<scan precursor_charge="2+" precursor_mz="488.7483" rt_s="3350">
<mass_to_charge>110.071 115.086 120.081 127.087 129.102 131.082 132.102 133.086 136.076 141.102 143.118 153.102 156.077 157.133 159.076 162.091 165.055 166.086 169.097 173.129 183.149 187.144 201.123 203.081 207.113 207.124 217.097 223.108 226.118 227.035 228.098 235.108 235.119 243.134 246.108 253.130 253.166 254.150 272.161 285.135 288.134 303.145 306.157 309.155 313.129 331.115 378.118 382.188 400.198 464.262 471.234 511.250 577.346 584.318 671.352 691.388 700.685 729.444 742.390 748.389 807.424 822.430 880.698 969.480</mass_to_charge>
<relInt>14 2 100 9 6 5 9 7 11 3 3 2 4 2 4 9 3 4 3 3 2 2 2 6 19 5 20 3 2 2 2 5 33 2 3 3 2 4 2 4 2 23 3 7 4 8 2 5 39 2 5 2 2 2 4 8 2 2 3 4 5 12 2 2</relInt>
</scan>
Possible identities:
1. FSASLAPHF | near certain
PTMs: none | Chemical formula: C47H65N11O12 | Precursor error: +0.6 ppm | Explained intensity: 67% | Bond coverage: 7 of 8 | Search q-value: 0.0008 | Protein match: Thioredoxin domain-containing protein 15 (TXNDC15, Q96J42) | Protein positions: 222-230 | Protein's organism: Homo sapiens | Observed mass: 975.482 Da
Peak identities: 110.071 (imm(H)) | 120.081 (imm(F)) | 131.082 (int. SA-CO) | 141.102 (int. AP-CO) | 159.076 (int. SA) | 166.086 (y1) | 169.097 (int. AP) | 173.129 (int. SL-CO) | 201.123 (int. SL) | 207.113 (a2) | 207.124 (int. PH-CO) | 217.097 (b2-H2O) | 228.098 (int. SAS-H2O) | 235.108 (b2) | 235.119 (int. PH) | 246.108 (int. SAS) | 254.150 (int. ASL-H2O) | 272.161 (int. ASL) | 285.135 (y2-H2O) | 288.134 (b3-H2O) | 303.145 (y2) | 306.157 (int. APH) | 382.188 (y3-H2O) | 400.198 (y3) | 471.234 (y4) | 584.318 (y5) | 671.352 (y6) | 742.390 (y7)

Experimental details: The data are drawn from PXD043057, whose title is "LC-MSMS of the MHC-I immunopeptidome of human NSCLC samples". Sample organism: Homo sapiens. Experimental condition: material: lung tumor tissue; clinical group: non-small cell lung carcinoma; extract: MHC class I immunoprecipitation (W6/32), eluted peptides. The samples were not digested with a protease. Instrument = orbitrap.